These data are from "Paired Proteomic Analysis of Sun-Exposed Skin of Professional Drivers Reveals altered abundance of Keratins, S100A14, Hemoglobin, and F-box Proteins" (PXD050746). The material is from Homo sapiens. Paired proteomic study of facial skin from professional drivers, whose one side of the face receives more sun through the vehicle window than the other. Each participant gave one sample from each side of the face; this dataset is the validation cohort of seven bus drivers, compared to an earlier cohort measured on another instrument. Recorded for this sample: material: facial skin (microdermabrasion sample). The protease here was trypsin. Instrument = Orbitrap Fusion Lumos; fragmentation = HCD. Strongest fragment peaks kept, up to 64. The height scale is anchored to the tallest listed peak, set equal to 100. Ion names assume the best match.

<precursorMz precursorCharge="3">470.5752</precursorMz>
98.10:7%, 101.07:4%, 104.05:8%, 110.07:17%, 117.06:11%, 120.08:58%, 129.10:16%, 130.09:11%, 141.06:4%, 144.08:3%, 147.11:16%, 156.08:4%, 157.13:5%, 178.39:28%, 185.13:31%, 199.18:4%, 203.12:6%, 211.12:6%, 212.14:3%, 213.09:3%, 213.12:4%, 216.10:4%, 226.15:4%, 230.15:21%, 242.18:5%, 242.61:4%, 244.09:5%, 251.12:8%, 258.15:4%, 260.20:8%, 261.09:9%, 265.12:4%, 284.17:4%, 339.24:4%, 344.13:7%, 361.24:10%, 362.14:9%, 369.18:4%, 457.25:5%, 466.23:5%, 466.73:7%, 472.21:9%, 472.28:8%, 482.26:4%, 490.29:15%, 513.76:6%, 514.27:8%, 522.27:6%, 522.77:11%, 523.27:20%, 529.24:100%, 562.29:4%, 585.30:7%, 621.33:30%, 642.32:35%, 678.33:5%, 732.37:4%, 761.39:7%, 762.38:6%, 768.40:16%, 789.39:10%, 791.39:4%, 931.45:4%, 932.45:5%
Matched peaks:
y1 +K: 147.11
y2 +L: 260.20
y3 +T: 361.24
y4 +E: 490.29
y5 +M: 621.33
y6 +F: 768.40
b4: 529.24
b4²⁺: 265.12
b5 +I: 642.32
b6 +F: 789.39
y1-H2O: 129.10
y1-NH3: 130.09
y2-H2O: 242.18
y4-H2O: 472.28
a1: 101.07
internal-ME: 261.09
internal-MET-H2O: 344.13
internal-MET: 362.14
M immonium: 104.05
F immonium: 120.08
Plausible peptides:
* (cam)-AREDIFMETLK | 30%
* ARE(cam)DIFMETLK | 25%
* ARED(cam)IFMETLK | 15%
Too few site-determining ions to place the modification firmly.